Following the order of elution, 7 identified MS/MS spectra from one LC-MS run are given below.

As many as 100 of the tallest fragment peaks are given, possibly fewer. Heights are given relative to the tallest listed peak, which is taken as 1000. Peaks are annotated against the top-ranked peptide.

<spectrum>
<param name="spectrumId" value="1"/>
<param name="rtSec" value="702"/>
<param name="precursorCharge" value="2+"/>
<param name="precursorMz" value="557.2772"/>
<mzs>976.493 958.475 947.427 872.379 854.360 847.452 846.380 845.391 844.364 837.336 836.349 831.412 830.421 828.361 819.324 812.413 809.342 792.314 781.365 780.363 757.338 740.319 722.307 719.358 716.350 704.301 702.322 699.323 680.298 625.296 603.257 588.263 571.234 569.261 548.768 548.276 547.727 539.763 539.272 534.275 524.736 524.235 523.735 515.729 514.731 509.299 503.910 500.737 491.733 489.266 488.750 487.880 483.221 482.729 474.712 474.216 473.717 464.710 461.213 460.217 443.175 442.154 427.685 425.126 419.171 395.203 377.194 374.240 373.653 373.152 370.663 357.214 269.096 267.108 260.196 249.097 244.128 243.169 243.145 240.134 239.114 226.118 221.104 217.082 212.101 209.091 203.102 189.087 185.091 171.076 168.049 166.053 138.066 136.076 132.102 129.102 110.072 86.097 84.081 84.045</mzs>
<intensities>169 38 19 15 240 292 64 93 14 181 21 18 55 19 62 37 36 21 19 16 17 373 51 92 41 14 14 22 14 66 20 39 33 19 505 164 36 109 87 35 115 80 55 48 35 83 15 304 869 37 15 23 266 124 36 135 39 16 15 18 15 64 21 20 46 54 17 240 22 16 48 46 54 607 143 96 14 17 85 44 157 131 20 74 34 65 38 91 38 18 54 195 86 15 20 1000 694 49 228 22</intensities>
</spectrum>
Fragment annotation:
y1+ +L: 132.102
y2+ +K: 260.196
y3+ +N: 374.240
y4+ +D: 489.266
y6+ +TE: 719.358
y7+ +K: 847.452
y8+ +E: 976.493
y8++: 488.750
b2+ +HE: 267.108
b3+ +K: 395.203
b5+ +TE: 625.296
b6+ +D: 740.319
b6++: 370.663
b7+ +N: 854.360
b7++: 427.685
b8++ +K: 491.733
y2-NH3+: 243.169
y3-NH3+: 357.214
y7-NH3+: 830.421
y8-H2O+: 958.475
b2-H2O+: 249.097
b3-H2O+: 377.194
b6-H2O+: 722.307
b7-H2O+: 836.349
b7-NH3+: 837.336
b7-NH3++: 419.171
b8-H2O++: 482.729
b8-NH3++: 483.221
a2+: 239.114
p-H2O++: 548.276
p-NH3++: 548.768
int. NK: 243.145
int. KTED: 474.216
immonium E-H2O: 84.045
immonium K-NH3: 84.081
immonium L/I: 86.097
immonium H: 110.072
Match: HEKTEDNKL, probability 90%
Intensity explained: 62%; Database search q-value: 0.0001; From protein: Zinc finger CCCH domain-containing protein 13 (ZC3H13, Q5T200); Position in protein: 1648-1656

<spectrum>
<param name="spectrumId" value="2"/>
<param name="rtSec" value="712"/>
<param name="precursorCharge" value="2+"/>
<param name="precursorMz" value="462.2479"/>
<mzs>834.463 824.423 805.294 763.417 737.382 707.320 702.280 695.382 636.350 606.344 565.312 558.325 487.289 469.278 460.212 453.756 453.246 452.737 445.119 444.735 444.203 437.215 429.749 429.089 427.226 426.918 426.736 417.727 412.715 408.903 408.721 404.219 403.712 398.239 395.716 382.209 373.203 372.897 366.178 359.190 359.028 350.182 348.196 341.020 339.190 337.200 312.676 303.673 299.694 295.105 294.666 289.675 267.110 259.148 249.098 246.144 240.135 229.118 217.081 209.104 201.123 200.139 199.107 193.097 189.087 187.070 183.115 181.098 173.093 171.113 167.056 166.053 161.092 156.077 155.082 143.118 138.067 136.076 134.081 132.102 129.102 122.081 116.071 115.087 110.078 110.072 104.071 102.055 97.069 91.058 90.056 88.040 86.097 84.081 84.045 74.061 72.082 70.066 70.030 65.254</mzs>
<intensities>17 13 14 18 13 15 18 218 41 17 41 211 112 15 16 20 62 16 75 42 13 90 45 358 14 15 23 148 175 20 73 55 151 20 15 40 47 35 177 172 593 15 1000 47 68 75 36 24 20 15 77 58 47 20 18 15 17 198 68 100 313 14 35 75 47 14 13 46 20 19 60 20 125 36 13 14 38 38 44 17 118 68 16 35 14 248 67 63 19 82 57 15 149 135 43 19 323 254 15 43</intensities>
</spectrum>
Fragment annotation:
y1+ +A: 90.056
y2+ +A: 161.092
y4+ +PT: 359.190
y5+ +K: 487.289
y6+ +A: 558.325
y7+ +H: 695.382
y7++: 348.196
y8+ +E: 824.423
y8++: 412.715
b2+ +VE: 229.118
b3+ +H: 366.178
b4+ +A: 437.215
b5+ +K: 565.312
b7+ +PT: 763.417
b7++: 382.209
b8++ +A: 417.727
y5-H2O+: 469.278
y7-H2O++: 339.190
y8-H2O++: 403.712
b7-H2O++: 373.203
b8-H2O++: 408.721
a2+: 201.123
p-H2O++: 453.246
int. TA-H2O: 155.082
int. PT-CO: 171.113
int. TA: 173.093
int. PT-H2O: 181.098
int. PT: 199.107
int. AK: 200.139
int. HA: 209.104
int. EH-H2O: 249.098
int. EH: 267.110
int. HAK: 337.200
int. AKPT: 398.239
immonium P: 70.066
immonium V: 72.082
immonium T: 74.061
immonium E-H2O: 84.045
immonium K-NH3: 84.081
immonium E: 102.055
immonium H: 110.072
Match: VEHAKPTAA, probability 90%
Intensity explained: 63%; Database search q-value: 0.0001; From protein: Uncharacterized protein C15orf39 (C15orf39, Q6ZRI6); Position in protein: 594-602

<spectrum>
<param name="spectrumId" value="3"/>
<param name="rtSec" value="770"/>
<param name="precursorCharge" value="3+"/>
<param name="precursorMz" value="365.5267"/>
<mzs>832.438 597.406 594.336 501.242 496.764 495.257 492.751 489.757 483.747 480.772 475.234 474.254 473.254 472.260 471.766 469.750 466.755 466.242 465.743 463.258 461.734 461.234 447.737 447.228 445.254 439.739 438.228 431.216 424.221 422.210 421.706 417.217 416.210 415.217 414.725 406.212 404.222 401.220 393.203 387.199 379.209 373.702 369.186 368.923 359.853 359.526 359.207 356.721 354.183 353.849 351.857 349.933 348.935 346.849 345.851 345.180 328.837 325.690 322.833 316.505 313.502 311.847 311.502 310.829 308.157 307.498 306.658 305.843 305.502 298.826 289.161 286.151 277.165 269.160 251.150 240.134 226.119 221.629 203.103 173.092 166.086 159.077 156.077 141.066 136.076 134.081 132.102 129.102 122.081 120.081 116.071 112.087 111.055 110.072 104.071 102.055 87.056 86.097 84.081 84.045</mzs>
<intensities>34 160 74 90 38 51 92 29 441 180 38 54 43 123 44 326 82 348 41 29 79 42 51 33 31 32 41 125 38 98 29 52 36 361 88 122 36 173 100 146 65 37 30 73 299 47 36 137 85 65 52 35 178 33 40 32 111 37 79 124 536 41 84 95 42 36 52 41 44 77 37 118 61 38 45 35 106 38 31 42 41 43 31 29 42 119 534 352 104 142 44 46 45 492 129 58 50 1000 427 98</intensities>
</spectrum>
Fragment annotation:
y1+ +F: 166.086
y3+ +RG: 379.209
y4+ +S: 466.242
y5+ +K: 594.336
b2+ +RE: 286.151
b3+ +T: 387.199
b4+ +N: 501.242
y5-NH3++: 289.161
b3-H2O+: 369.186
b5-NH3++: 306.658
a3+: 359.207
p-H2O+++: 359.526
p-NH3+++: 359.853
immonium E-H2O: 84.045
immonium K-NH3: 84.081
immonium N: 87.056
immonium E: 102.055
immonium R-NH3: 112.087
immonium F: 120.081
Match: RETNKSRGF, probability 90%
Intensity explained: 20%; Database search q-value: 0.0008

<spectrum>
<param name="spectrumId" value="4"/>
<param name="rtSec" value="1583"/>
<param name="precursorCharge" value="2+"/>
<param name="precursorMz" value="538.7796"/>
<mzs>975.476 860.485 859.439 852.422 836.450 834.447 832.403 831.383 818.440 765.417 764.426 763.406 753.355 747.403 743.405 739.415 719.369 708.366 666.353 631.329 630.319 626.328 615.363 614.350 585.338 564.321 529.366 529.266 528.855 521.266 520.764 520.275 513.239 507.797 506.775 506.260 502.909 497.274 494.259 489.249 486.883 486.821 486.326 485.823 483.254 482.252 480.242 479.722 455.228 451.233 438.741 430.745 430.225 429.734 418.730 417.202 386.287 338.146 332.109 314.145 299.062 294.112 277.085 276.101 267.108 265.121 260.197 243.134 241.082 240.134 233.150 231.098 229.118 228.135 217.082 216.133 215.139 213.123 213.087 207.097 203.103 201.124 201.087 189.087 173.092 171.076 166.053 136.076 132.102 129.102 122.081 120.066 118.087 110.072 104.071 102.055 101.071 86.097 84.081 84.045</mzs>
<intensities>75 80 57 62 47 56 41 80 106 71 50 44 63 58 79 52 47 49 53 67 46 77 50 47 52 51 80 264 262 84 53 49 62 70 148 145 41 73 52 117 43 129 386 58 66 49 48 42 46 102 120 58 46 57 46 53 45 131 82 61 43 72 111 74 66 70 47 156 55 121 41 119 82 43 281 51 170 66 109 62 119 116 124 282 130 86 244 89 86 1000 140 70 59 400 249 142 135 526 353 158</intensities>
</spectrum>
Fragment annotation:
y3+ +HSA: 314.145
y5+ +AQ: 513.239
y6+ +I: 626.328
y7+ +L: 739.415
y8++ +H: 438.741
b2+ +AE: 201.087
b3+ +H: 338.146
b4+ +L: 451.233
b5+ +I: 564.321
b7+ +AQ: 763.406
b9++ +HS: 494.259
y8-NH3+: 859.439
y8-H2O++: 429.734
y8-NH3++: 430.225
a2+: 173.092
immonium E-H2O: 84.045
immonium L/I: 86.097
immonium Q: 101.071
immonium E: 102.055
immonium H: 110.072
Match: AEHLIAQHSA, probability 99%
Intensity explained: 23%; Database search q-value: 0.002; From protein: COP9 signalosome complex subunit 6 (COPS6, Q7L5N1); Position in protein: 218-227

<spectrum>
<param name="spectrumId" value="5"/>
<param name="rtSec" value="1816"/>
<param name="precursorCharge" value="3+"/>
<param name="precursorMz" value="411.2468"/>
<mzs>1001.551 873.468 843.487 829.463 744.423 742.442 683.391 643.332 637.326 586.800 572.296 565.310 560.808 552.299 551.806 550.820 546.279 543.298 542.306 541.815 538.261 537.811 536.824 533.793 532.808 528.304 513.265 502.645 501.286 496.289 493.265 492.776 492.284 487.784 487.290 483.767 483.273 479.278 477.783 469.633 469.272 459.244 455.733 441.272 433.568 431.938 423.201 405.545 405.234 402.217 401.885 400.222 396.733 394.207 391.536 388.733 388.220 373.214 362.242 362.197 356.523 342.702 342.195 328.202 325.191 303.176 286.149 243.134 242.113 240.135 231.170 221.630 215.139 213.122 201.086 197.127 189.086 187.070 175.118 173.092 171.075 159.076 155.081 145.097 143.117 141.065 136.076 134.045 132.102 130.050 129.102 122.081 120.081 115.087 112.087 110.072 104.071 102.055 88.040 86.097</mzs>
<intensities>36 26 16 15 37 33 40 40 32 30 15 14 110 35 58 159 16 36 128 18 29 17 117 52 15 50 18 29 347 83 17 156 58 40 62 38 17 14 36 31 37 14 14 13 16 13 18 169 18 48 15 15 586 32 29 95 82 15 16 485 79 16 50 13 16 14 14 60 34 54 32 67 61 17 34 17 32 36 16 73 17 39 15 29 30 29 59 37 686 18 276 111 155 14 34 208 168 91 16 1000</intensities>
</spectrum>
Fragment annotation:
y1+ +L: 132.102
y2+ +V: 231.170
b6+: 742.442
b7+ +S: 829.463
b9+ +TA: 1001.551
b9++: 501.286
b10++ +V: 550.820
y9-NH3++: 479.278
b2-H2O+: 240.135
b9-H2O++: 492.284
b9-NH3++: 492.776
b10-H2O++: 541.815
b10-NH3++: 542.306
immonium L/I: 86.097
immonium E: 102.055
Match: KEKEKVSTAVL, probability 90%
Intensity explained: 37%; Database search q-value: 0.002; From protein: 26S proteasome non-ATPase regulatory subunit 1 (PSMD1, Q99460); Position in protein: 823-833

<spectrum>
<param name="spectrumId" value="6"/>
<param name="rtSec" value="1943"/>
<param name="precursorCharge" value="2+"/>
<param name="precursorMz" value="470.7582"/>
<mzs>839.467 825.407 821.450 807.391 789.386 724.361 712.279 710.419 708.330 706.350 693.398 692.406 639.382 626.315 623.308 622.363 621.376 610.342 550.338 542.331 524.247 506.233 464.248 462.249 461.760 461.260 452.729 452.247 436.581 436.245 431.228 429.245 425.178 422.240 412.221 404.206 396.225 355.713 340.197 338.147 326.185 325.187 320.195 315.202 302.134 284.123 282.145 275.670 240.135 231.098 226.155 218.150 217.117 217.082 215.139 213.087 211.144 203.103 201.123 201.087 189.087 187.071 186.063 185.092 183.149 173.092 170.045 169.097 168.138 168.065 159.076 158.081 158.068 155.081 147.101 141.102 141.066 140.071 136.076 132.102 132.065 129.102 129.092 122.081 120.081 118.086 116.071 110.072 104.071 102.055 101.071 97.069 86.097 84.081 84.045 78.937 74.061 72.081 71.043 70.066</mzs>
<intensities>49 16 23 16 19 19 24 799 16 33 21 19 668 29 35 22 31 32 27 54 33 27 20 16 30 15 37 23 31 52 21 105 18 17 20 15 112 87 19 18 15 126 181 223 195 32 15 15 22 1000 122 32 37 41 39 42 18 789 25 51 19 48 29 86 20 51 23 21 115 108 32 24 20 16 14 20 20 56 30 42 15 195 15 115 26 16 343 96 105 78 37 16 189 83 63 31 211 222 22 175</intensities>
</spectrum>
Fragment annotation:
y2+ +KA: 218.150
y3+ +P: 315.202
y4+ +N: 429.245
y5+ +L: 542.331
y6+ +P: 639.382
y6++: 320.195
y7+ +A: 710.419
y7++: 355.713
y8+ +E: 839.467
b2+ +TE: 231.098
b3+ +A: 302.134
b6+ +PLN: 626.315
y2-NH3+: 201.123
y4-NH3+: 412.221
y7-NH3+: 693.398
y8-H2O+: 821.450
b2-H2O+: 213.087
b3-H2O+: 284.123
a1+: 74.061
a2+: 203.103
p-NH3++: 462.249
int. AP-CO: 141.102
int. AP: 169.097
int. EA-CO: 173.092
int. PL-CO: 183.149
int. EA: 201.087
int. PL: 211.144
int. PK: 226.155
int. PLN: 325.187
int. NPK: 340.197
int. APLN: 396.225
int. PLNP: 422.240
int. PLNPK: 550.338
immonium P: 70.066
immonium E-H2O: 84.045
immonium K-NH3: 84.081
immonium L/I: 86.097
immonium E: 102.055
Match: TEAPLNPKA, probability 99%
Intensity explained: 68%; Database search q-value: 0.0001

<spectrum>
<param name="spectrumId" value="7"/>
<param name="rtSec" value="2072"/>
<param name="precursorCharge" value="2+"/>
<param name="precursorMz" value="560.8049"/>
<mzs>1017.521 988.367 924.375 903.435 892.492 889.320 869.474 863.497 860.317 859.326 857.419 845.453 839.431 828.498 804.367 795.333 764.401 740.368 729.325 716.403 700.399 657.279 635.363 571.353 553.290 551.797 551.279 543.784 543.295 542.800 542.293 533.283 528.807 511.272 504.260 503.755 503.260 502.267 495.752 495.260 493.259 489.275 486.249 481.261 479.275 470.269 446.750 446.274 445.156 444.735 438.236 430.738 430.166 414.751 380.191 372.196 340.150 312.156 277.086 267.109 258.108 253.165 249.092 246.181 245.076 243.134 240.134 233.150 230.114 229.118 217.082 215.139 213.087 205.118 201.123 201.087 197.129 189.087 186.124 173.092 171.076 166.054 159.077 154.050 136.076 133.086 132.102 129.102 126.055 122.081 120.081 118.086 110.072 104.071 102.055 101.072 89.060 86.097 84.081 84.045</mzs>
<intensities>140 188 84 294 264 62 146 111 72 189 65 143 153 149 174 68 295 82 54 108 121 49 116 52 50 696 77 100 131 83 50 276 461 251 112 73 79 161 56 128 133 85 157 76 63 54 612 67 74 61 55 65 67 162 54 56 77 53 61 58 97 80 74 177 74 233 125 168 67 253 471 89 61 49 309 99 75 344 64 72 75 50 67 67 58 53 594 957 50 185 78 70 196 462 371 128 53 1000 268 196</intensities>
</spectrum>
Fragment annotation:
y1+ +L: 132.102
y2+ +T: 233.150
y6+: 764.401
y7+ +K: 892.492
y7++: 446.750
y8++ +E: 511.272
b2+ +VE: 229.118
b7++: 444.735
b8++ +T: 495.260
y2-H2O+: 215.139
y5-CH4SO+: 571.353
y6-CH4SO+: 700.399
y7-CH4SO+: 828.498
y7-CH4SO++: 414.751
y7-NH3++: 438.236
y8-CH4SO++: 479.275
y8-H2O++: 502.267
a2+: 201.123
p-CH4SO++: 528.807
p-H2O++: 551.797
int. M(+15.99)RVT: 504.260
immonium E-H2O: 84.045
immonium K-NH3: 84.081
immonium L/I: 86.097
immonium E: 102.055
Match: VEKEM(+15.99)RVTL, probability 99%
Intensity explained: 43%; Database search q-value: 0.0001; From protein: Cytoplasmic dynein 1 heavy chain 1 (DYNC1H1, Q14204); Position in protein: 1705-1713

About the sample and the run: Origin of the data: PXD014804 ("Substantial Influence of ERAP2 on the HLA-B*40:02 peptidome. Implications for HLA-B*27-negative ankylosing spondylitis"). In terms of species, the sample is from Homo sapiens. Recorded for this sample: strain: HMy2.C1R transfected with HLA-B*40:02; material: B lymphoblastoid cells; extract: HLA class I-bound peptides (W6/32 immunoaffinity, acid elution). The peptides were not produced by a protease digestion step. MS2 spectra: HCD, acquired on Q Exactive.